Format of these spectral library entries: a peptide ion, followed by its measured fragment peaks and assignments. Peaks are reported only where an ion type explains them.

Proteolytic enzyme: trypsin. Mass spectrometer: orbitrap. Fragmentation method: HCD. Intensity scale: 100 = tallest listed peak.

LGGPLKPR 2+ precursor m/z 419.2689
127.087 : 8 = GP-CO internal
155.082 : 6 = GP internal
171.112 : 16 = b2
175.118 : 19 = y1
228.135 : 7 = b3
272.171 : 31 = y2
305.705 : 38 = y5++
334.216 : 81 = y6++
362.725 : 100 = y7++
400.266 : 19 = y3
513.349 : 17 = y4
610.403 : 23 = y5
667.425 : 22 = y6
724.445 : 66 = y7
Confidence in the match: 99%

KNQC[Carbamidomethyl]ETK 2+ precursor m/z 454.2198
129.102 : 100 = y1-H2O
130.086 : 11 = y1-NH3
147.113 : 16 = y1
225.136 : 5 = b2-H2O
226.118 : 37 = b2-NH3
243.144 : 8 = b2
248.160 : 13 = y2
371.203 : 6 = b3
Confidence in the match: 90%